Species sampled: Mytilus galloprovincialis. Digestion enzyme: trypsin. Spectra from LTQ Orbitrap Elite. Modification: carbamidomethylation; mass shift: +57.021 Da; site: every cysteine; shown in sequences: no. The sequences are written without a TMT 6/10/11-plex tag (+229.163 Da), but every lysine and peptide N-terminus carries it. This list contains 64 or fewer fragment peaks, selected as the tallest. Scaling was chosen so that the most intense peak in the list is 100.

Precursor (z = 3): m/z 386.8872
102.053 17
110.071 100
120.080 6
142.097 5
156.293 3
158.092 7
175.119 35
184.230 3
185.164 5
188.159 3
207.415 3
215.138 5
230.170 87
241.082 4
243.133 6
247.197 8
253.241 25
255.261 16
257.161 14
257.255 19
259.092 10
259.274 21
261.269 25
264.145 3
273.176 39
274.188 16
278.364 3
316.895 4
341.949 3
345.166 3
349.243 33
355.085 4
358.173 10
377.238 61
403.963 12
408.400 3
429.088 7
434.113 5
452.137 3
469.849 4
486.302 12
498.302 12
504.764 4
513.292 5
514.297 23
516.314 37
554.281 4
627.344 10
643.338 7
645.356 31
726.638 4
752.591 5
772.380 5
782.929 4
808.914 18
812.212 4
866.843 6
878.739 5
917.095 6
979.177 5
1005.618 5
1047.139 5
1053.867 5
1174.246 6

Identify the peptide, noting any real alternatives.
1) FHEEIVR - confident, 99%

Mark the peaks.
102.053 Imm-E
110.071 Imm-H
120.080 Imm-F
158.092 y1-NH3
175.119 y1
215.138 internal EI-CO
230.170 cleaved tag
241.082 internal EE-H2O
243.133 internal EI
257.161 y2-NH3
259.092 internal EE
274.188 y2
349.243 a1
377.238 b1
486.302 a2
498.302 y4-H2O
514.297 b2
516.314 y4
627.344 y5-H2O
643.338 b3
645.356 y5
772.380 b4

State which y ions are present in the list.
y1, y2, y4 and y5.

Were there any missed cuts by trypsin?
No site was missed.